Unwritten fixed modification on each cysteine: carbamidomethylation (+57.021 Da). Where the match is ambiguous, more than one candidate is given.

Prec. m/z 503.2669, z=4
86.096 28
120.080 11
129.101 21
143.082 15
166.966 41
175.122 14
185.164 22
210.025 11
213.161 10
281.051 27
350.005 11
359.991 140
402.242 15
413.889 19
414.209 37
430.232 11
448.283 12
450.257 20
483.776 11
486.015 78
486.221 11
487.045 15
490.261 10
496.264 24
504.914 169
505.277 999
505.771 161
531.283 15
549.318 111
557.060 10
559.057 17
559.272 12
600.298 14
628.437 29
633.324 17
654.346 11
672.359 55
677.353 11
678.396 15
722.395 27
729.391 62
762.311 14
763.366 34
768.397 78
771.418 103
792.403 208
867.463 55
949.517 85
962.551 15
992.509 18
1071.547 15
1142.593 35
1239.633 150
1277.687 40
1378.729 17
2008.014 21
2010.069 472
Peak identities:
ion	m/z
y1	175.122
y8	1071.547
y9	1142.593
y10	1239.633
y10^3+	413.889
b2	213.161
b6	672.359
b7	771.418
b6-H2O	654.346
b12-NH3	1277.687
a2	185.164
precursor	2010.069
L/I immonium	86.096
Ranked matches:
1) IVEKSDVPALQNCPQRR [90%]
Calculated monoisotopic mass: 2009.0476 Da; Error: -4.5 ppm; Share of listed intensity explained: 26%; Bonds covered: 6 of 16; From protein: Small ribosomal subunit protein uS12 (rpsL, Q3K5Y3); Residues: 15-31; Taxon: Pseudomonas fluorescens; Residues the ladder does not order: I1-V2, E3-D6, L10-R16

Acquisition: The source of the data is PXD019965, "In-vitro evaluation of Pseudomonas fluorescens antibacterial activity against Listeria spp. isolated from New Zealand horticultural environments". Organism of origin: Pseudomonas fluorescens. Sample conditions: material: cells; medium: BHI broth; time: 24 h growth; extract: whole-cell lysate, tryptic digest. The peptides come from proteins digested with trypsin. The data come from TripleTOF 6600.